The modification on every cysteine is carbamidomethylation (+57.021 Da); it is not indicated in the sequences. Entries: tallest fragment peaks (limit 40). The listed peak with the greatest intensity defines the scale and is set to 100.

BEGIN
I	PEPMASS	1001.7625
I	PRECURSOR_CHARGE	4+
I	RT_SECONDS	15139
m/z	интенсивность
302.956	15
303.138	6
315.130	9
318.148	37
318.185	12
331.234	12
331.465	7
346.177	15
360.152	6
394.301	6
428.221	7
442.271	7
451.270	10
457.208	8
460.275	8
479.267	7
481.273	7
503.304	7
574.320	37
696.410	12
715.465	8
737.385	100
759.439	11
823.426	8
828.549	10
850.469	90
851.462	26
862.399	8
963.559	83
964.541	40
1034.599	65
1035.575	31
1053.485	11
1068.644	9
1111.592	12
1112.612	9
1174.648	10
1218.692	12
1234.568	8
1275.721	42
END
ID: LMEDLDRNKDQEVNFQEYVTFLGALALIYNEALK at M+1 (0.75)
Neutral mass: 4003.021 Da (M+1 peak)
Assigned peaks: 331.234 y3; 460.275 y4; 574.320 y5; 737.385 y6; 850.469 y7; 963.559 y8; 1034.599 y9; 1218.692 y11; 1275.721 y12; 1234.568 b20^2; 442.271 y4-H2O; 759.439 y14-H2O^2; 346.177 a3; 315.130 internal NEA

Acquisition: Sample: Homo sapiens. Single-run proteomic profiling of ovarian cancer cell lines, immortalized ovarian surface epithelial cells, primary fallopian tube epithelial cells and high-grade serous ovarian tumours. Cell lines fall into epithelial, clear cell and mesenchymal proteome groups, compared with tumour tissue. Recorded for this sample: material: cell line; strain: CAOV3. The proteins were cleaved with trypsin. Fragmentation was done with HCD.